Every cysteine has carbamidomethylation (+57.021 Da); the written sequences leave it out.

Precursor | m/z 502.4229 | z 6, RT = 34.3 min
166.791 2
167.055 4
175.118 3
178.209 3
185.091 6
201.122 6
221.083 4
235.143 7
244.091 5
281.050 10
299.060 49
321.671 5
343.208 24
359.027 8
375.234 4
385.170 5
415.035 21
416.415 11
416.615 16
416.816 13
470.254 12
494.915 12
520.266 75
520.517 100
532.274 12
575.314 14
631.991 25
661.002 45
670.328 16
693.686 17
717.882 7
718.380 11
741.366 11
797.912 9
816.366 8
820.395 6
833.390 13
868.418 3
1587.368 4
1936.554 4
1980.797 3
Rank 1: AGWQNIYVPSAEVLHYKGHSTGRDPAR (90%)
Chemical formula: C134H201N41O39; Error: -2.3 ppm; Share of listed intensity explained: 28%; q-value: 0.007; Stretches of unproven order: A1-I6, V8-P9, A11-V13, H15-D24, P25-A26
Peak assignments:
166.791 2 ?
167.055 4 ?
175.118 3 y1
178.209 3 ?
185.091 6 ?
201.122 6 ?
221.083 4 ?
235.143 7 ?
244.091 5 ?
281.050 10 ?
299.060 49 ?
321.671 5 ?
343.208 24 y3
359.027 8 ?
375.234 4 ?
385.170 5 int. PSAE
415.035 21 ?
416.415 11 ?
416.615 16 ?
416.816 13 ?
470.254 12 ?
494.915 12 ?
520.266 75 ?
520.517 100 ?
532.274 12 y14+++
575.314 14 ?
631.991 25 y17+++
661.002 45 y18+++
670.328 16 b6
693.686 17 ?
717.882 7 ?
718.380 11 ?
741.366 11 y13++
797.912 9 y14++
816.366 8 b7-NH3
820.395 6 ?
833.390 13 b7
868.418 3 ?
1587.368 4 ?
1936.554 4 ?
1980.797 3 ?

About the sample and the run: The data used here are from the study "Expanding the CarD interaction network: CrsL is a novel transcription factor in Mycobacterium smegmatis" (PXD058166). In terms of species, the sample is from Mycolicibacterium smegmatis. The sample was digested using trypsin. Fragmentation by HCD; spectra measured on Orbitrap Fusion Lumos.